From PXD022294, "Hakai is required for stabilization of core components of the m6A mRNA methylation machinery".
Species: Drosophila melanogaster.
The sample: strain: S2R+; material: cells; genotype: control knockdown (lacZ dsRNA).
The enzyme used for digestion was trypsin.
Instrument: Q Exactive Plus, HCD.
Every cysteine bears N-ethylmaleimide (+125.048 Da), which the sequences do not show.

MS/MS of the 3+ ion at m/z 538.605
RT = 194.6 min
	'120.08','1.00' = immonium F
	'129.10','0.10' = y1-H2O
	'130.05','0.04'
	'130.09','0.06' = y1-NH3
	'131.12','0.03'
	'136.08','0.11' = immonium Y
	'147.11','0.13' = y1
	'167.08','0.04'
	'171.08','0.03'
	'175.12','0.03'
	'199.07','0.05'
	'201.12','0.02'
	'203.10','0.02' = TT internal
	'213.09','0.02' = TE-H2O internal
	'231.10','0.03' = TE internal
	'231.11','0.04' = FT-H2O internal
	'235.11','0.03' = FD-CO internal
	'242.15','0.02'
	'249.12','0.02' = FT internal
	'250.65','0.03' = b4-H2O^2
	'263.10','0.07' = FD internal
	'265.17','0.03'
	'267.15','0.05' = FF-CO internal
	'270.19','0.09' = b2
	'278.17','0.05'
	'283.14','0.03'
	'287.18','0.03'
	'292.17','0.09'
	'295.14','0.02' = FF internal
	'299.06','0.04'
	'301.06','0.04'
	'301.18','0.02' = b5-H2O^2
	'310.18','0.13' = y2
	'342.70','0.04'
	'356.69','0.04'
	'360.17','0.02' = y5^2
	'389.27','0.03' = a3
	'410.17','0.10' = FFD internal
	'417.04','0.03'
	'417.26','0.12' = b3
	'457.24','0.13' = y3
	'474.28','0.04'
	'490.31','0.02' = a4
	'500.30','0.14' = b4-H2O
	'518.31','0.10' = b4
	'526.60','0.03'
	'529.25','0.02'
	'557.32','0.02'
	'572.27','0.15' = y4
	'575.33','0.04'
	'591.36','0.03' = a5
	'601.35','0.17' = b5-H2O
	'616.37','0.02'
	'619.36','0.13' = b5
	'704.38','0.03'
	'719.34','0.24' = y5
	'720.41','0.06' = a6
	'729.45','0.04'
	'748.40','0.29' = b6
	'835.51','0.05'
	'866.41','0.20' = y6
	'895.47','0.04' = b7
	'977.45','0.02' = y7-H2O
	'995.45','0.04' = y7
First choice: RLFTTEFFDFYK, probability 99%
Mods: none
Molecular formula: C80H108N16O20
Intensity explained: 80%
Backbone bonds with an ion: 10 of 11
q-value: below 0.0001
Protein: FI07923p (Karybeta3, Q9VN44)